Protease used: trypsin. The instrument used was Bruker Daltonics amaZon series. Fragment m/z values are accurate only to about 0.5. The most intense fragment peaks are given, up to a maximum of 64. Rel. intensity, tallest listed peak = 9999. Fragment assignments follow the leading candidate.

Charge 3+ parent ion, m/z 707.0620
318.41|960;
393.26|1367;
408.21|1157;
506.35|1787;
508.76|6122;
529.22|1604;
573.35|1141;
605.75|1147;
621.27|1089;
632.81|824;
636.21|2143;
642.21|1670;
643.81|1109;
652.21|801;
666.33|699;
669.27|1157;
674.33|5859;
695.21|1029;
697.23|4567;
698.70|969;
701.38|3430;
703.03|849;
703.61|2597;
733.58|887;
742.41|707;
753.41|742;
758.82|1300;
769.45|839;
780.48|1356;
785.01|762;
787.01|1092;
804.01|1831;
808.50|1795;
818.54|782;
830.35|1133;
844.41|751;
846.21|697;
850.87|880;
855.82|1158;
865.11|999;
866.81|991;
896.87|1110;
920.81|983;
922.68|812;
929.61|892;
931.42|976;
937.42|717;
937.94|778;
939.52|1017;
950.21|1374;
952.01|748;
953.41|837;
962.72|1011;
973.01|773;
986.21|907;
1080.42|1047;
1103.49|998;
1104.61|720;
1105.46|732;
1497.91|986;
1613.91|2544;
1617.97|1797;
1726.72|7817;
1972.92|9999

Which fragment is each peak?
1972.92,b(19)
1726.72,b(17)
508.76,y(9)(2+)
701.38,precursor-H2O(3+)
1613.91,b(16)
804.01,y(14)(2+)
506.35,y(4)
393.26,y(3)
573.35,y(10)(2+)
896.87,y(16)(2+)
1103.49,b(11)
953.41,y(17)(2+)
937.94,b(18)(2+)
1104.61,b(11) M+1

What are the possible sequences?
1. AAALGEGKFEEPSQVVIFVK: 99%

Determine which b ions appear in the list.
b11, b16, b17, b18 and b19.

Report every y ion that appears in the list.
y3, y4, y9, y10, y14, y16 and y17.

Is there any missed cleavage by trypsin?
It contains 1, located after K8.

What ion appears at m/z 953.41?
m/z: 953.41 | Ion: y(17)(2+) | Description: the last 17 residues (LGEGKFEEPSQVVIFVK), charge 2+